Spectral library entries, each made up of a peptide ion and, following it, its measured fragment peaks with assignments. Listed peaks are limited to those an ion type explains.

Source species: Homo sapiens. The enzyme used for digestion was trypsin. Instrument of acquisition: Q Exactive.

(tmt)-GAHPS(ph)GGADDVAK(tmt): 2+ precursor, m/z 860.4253
(110.071, 18%) [H immonium] (230.170, 100%) [tag ion] (235.118, 18%) [internal-HP]
(259.196, 7%) [a1] (287.191, 28%) [b1] (330.233, 43%) [a2]
(358.228, 89%) [b2] (376.275, 43%) [y1] (447.312, 32%) [y2]
(467.292, 78%) [a3] (495.287, 82%) [b3] (546.381, 34%) [y3]
(661.358, 9%) [b5-H3PO4] (661.409, 18%) [y4] (904.493, 5%) [y7]
(961.514, 6%) [y8] (1030.538, 5%) [y9-H3PO4] (1076.495, 4%) [b10-H3PO4]
(1127.584, 15%) [y10-H3PO4]
Probability correct: 99%

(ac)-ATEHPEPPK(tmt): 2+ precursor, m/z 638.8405
(110.071, 100%) [H immonium] (197.092, 14%) [b2-H2O] (199.107, 6%) [internal-PE-CO]
(213.086, 4%) [internal-TE-H2O] (215.102, 6%) [b2] (227.102, 8%) [internal-PE]
(230.170, 28%) [tag ion] (231.097, 3%) [internal-TE] (235.119, 6%) [internal-HP]
(239.113, 3%) [internal-EH-CO] (249.098, 5%) [internal-EH-H2O] (267.108, 5%) [internal-EH]
(324.155, 2%) [internal-PEP] (326.134, 7%) [b3-H2O] (346.150, 8%) [internal-EHP-H2O]
(350.145, 1%) [internal-TEH-H2O] (359.249, 1%) [y1-NH3] (364.161, 1%) [internal-EHP]
(368.156, 2%) [internal-TEH] (376.275, 56%) [y1] (453.208, 5%) [a4]
(463.192, 3%) [b4-H2O] (473.328, 43%) [y2] (481.204, 7%) [b4]
(552.370, 5%) [y3-H2O] (570.380, 64%) [y3] (679.303, 1%) [a6]
(681.411, 7%) [y4-H2O] (699.421, 2%) [y4] (707.300, 1%) [b6]
(796.475, 6%) [y5]
Probability correct: 99%

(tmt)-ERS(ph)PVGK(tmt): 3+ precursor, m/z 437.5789
(112.087, 15%) [R-NH3 immonium] (230.170, 64%) [tag ion] (258.161, 44%) [b2++]
(292.671, 50%) [b3-H3PO4++] (331.218, 12%) [a1] (341.660, 8%) [b3++]
(359.212, 23%) [b1] (376.276, 28%) [y1] (404.921, 8%) [p-H3PO4+++]
(433.297, 100%) [y2] (498.287, 15%) [b2-NH3] (515.314, 4%) [b2]
(532.366, 26%) [y3] (584.335, 7%) [b3-H3PO4] (629.418, 43%) [y4]
(698.441, 3%) [y5-H3PO4]
Probability correct: 99%

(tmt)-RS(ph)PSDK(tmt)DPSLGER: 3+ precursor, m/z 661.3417
(112.087, 7%) [R-NH3 immonium] (157.108, 2%) [y1-H2O] (158.092, 6%) [y1-NH3]
(175.119, 26%) [y1] (230.170, 31%) [tag ion] (280.165, 2%) [internal-PSL-H2O]
(298.176, 2%) [internal-PSL] (344.156, 3%) [y3-NH3] (361.182, 2%) [y3]
(386.270, 8%) [b1] (455.292, 11%) [b2-H3PO4] (457.241, 2%) [y4-NH3]
(474.267, 2%) [y4] (484.239, 2%) [internal-PSLGE] (561.298, 2%) [y5]
(565.822, 4%) [y8++] (588.318, 2%) [internal-DK(tmt)D] (613.847, 20%) [b7-H3PO4++]
(628.682, 7%) [p-H3PO4+++] (629.015, 14%) [p-H3PO4+++ isotope] (640.339, 12%) [y6-H2O]
(641.326, 6%) [y6-NH3] (658.350, 100%) [y6] (715.375, 3%) [y11++]
(715.878, 5%) [y11++ isotope] (749.884, 2%) [y12-H3PO4++] (750.389, 2%) [y12-H3PO4++ isotope]
(754.401, 6%) [b5-H3PO4] (772.406, 17%) [internal-PSDK(tmt)D] (1130.637, 2%) [y8]
Probability correct: 95%